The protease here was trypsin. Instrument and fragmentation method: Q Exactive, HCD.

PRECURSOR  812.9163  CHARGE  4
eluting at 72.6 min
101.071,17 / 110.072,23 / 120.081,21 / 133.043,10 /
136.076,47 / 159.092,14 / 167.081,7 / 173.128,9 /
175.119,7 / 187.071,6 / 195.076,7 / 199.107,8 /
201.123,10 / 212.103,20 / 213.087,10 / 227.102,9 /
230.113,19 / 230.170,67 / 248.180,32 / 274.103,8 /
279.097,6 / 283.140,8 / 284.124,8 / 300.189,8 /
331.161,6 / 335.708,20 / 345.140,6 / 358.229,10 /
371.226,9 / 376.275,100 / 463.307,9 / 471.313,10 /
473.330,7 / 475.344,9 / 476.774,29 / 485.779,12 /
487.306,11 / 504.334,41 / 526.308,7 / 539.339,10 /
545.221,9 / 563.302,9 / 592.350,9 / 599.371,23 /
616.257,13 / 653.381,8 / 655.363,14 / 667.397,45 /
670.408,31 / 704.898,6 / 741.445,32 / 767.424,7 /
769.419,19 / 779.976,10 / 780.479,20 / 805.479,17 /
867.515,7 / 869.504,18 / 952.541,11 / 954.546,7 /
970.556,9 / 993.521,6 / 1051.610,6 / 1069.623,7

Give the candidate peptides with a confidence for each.
(+229.16)-QLQAAQTVTQTSADAIYDC(+57.02)SSLYQK(+229.16) (99%)

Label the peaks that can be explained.
Q immonium 101.07
C(cam) immonium 133.04
Y immonium 136.08
int. TV-28 173.13
int. AD 187.07
int. TV 201.12
int. QT-18 212.10
int. QT 230.11
cleaved tag 230.17
int. SAD 274.10
int. YD 279.10
int. TQT 331.16
int. SADA 345.14
b1 358.23
y1 376.28
b2 471.31
y2-17 487.31
y2 504.33
b3 599.37
b4-17 653.38
y3 667.40
b4 670.41
b5 741.45
y4 780.48
y5 867.52
b6 869.50
b7-18 952.54
y6 954.55
b7 970.56
b8-18 1051.61
b8 1069.62